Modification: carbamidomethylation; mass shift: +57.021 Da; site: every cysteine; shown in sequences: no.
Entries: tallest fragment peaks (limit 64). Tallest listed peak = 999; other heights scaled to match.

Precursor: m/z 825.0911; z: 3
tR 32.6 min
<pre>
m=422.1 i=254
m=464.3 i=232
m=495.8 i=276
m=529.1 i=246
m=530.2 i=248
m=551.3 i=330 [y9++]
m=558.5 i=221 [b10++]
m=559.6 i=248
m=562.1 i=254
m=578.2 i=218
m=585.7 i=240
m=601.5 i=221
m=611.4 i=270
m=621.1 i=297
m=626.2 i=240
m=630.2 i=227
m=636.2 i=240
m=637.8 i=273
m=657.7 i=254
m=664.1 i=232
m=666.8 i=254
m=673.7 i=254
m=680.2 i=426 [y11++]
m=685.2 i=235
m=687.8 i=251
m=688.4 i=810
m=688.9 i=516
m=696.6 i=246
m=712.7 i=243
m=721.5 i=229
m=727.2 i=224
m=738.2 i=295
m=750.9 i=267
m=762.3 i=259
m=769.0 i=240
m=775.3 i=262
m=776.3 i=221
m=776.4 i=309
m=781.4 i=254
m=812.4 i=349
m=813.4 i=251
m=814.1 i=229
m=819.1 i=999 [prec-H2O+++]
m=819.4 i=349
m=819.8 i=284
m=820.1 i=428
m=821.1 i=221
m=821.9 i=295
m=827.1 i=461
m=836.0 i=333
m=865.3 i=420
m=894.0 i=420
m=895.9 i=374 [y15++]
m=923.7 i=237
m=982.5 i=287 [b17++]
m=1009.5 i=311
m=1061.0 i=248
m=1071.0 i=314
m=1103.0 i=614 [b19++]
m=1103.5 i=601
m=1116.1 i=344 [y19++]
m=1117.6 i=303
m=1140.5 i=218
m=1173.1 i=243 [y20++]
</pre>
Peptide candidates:
  KNVDLLSDMVQEHDEPILKHL | 0.85
Modified residues: none
Error: -6.8 ppm
Share of listed intensity explained: 19%
Cleavages seen: 7 of 20
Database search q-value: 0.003
Protein match: Nucleosome assembly protein 1-like 1 (NAP1L1, P55209)
Location: 176-196
Organism: Homo sapiens

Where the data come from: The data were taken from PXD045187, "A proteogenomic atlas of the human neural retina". The sample under study is from Homo sapiens. Retina homogenised, reduced/alkylated, in-solution digestion with trypsin, chymotrypsin or LysC+AspN; Evosep One C18 (30 samples/day), timsTOF Pro 2, positive mode dda-PASEF. Experimental condition: material: neural retina; clinical group: healthy (no visual impairment). Digestion of the proteins employed chymotrypsin. Instrument | timsTOF Pro 2. Fragments were measured at unit resolution, so match them within 0.5 m/z.